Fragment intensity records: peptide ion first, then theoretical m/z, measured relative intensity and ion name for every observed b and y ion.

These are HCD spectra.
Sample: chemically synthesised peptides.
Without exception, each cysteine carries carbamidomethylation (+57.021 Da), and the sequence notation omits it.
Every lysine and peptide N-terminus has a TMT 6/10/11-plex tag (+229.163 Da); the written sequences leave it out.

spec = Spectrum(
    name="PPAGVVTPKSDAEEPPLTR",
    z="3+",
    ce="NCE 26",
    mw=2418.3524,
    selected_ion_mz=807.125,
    peaks=[(175.119, 24, "y1"), (276.167, 4, "y2"), (327.223, 4, "b1"), (424.276, 1, "b2"), (486.303, 3, "y4"), (495.313, 6, "b3"), (552.334, 11, "b4"), (583.356, 100, "y5"), (651.403, 20, "b5"), (653.418, 9, "b9^2+"), (696.934, 4, "b10^2+"), (712.399, 11, "y6"), (750.471, 15, "b6"), (754.448, 42, "b11^2+"), (784.928, 26, "y12^2+"), (789.966, 5, "b12^2+"), (835.452, 9, "y13^2+"), (841.441, 5, "y7"), (851.519, 15, "b7"), (854.488, 19, "b13^2+"), (884.986, 6, "y14^2+"), (912.479, 40, "y8"), (919.009, 55, "b14^2+"), (934.520, 2, "y15^2+"), (963.031, 6, "y16^2+"), (967.535, 4, "b15^2+"), (998.549, 3, "y17^2+"), (1027.505, 4, "y9"), (1047.076, 20, "y18^2+"), (1072.604, 3, "b17^2+"), (1114.537, 9, "y10"), (1123.128, 7, "b18^2+"), (1471.795, 1, "y11"), (1568.848, 11, "y12"), (1669.896, 4, "y13"), (1768.964, 3, "y14")]
)

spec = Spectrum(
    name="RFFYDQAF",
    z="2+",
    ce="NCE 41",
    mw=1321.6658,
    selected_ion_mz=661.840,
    peaks=[(166.086, 19, "y1"), (237.123, 3, "y2"), (386.271, 6, "b1"), (422.239, 5, "b4^2+"), (479.753, 100, "b5^2+"), (533.340, 3, "b2"), (543.782, 11, "b6^2+"), (680.408, 5, "b3"), (843.471, 5, "b4"), (958.498, 29, "b5"), (1086.557, 3, "b6")]
)

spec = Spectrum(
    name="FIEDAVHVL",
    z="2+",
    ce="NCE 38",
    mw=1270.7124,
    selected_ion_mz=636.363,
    peaks=[(231.170, 4, "y2"), (368.229, 12, "y3"), (377.239, 7, "b1"), (490.323, 6, "b2"), (521.282, 24, "b7^2+"), (570.816, 3, "b8^2+"), (619.365, 6, "b3"), (734.392, 48, "b4"), (805.429, 84, "b5"), (904.498, 100, "b6"), (1041.557, 1, "b7")]
)

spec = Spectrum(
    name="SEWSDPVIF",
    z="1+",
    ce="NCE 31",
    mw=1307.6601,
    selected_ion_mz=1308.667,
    peaks=[(279.170, 2, "y2"), (317.202, 3, "b1"), (446.245, 15, "b2"), (632.324, 11, "b3"), (719.356, 11, "b4"), (834.383, 100, "b5"), (931.436, 8, "b6"), (1030.504, 21, "b7"), (1143.588, 12, "b8")]
)

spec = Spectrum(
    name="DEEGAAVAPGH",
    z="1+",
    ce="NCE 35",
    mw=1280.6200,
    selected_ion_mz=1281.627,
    peaks=[(156.077, 15, "y1"), (213.098, 4, "y2"), (310.151, 24, "y3"), (345.197, 10, "b1"), (381.188, 8, "y4"), (474.240, 12, "b2"), (603.282, 14, "b3"), (660.304, 18, "b4"), (731.341, 52, "b5"), (802.378, 100, "b6"), (901.446, 54, "b7"), (972.484, 25, "b8")]
)

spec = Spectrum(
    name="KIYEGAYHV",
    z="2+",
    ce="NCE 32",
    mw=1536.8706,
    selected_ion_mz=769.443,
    peaks=[(255.145, 88, "y2"), (418.208, 11, "y3"), (496.813, 7, "b4^2+"), (525.323, 6, "b5^2+"), (546.267, 10, "y5"), (560.842, 56, "b6^2+"), (587.428, 13, "b1"), (642.374, 99, "b7^2+"), (675.310, 3, "y6"), (700.512, 8, "b2"), (710.903, 100, "b8^2+"), (838.373, 3, "y7"), (863.576, 7, "b3"), (992.618, 17, "b4"), (1049.640, 8, "b5"), (1120.677, 35, "b6"), (1283.740, 65, "b7")]
)

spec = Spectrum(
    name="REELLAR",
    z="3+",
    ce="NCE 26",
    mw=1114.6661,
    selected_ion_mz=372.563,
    peaks=[(175.119, 96, "y1"), (180.124, 8, "y3^2+"), (193.639, 17, "b1^2+"), (236.666, 3, "y4^2+"), (246.156, 50, "y2"), (258.161, 21, "b2^2+"), (322.682, 77, "b3^2+"), (359.240, 100, "y3"), (379.224, 33, "b4^2+"), (435.766, 68, "b5^2+"), (471.285, 67, "b6^2+"), (472.324, 57, "y4"), (601.367, 18, "y5"), (730.409, 13, "y6"), (757.441, 7, "b4")]
)

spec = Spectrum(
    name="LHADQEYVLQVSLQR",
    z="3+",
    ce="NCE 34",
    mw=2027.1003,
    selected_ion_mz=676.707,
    peaks=[(175.119, 12, "y1"), (240.660, 4, "b2^2+"), (276.179, 2, "b3^2+"), (303.178, 4, "y2"), (333.692, 17, "b4^2+"), (343.254, 5, "b1"), (397.722, 32, "b5^2+"), (416.262, 4, "y3"), (462.243, 100, "b6^2+"), (480.313, 10, "b2"), (503.294, 23, "y4"), (543.775, 54, "b7^2+"), (551.350, 6, "b3"), (593.309, 11, "b8^2+"), (602.362, 24, "y5"), (649.851, 2, "b9^2+"), (666.377, 16, "b4"), (713.880, 1, "b10^2+"), (730.421, 28, "y6"), (794.436, 5, "b5"), (843.505, 33, "y7"), (923.478, 10, "b6"), (927.502, 2, "b14^2+"), (942.573, 12, "y8"), (1086.542, 6, "b7"), (1105.636, 5, "y9"), (1185.610, 3, "b8"), (1234.679, 2, "y10")]
)

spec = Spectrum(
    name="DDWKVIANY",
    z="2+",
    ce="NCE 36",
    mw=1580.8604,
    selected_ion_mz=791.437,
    peaks=[(182.081, 2, "y1"), (296.124, 4, "y2"), (345.197, 19, "b1"), (367.161, 2, "y3"), (460.224, 67, "b2"), (502.284, 61, "b4^2+"), (551.818, 100, "b5^2+"), (608.361, 88, "b6^2+"), (643.879, 50, "b7^2+"), (646.303, 14, "b3"), (700.901, 52, "b8^2+"), (936.572, 6, "y6"), (1003.561, 10, "b4"), (1102.630, 11, "b5"), (1122.651, 16, "y7"), (1215.714, 6, "b6"), (1237.678, 7, "y8"), (1286.751, 2, "b7")]
)

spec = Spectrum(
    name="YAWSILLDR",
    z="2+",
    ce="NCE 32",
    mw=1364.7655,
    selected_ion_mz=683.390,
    peaks=[(175.119, 100, "y1"), (290.146, 3, "y2"), (393.234, 28, "b1"), (403.230, 3, "y3"), (464.271, 25, "b2"), (516.314, 3, "y4"), (629.398, 3, "y5"), (650.350, 12, "b3"), (716.430, 9, "y6"), (737.382, 22, "b4"), (850.466, 34, "b5"), (902.509, 19, "y7"), (963.550, 28, "b6"), (973.547, 28, "y8"), (1076.634, 9, "b7"), (1191.661, 41, "b8")]
)

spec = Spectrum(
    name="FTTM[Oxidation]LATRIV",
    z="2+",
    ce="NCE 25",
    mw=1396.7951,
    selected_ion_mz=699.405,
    peaks=[(231.170, 11, "y2"), (377.239, 34, "b1"), (387.271, 6, "y3"), (478.286, 11, "b2"), (488.319, 8, "y4"), (559.356, 5, "y5"), (584.323, 95, "b8^2+"), (640.865, 100, "b9^2+"), (672.440, 7, "y6"), (726.369, 10, "b4"), (839.453, 11, "b5"), (910.491, 13, "b6"), (920.523, 6, "y8"), (1021.571, 18, "y9")]
)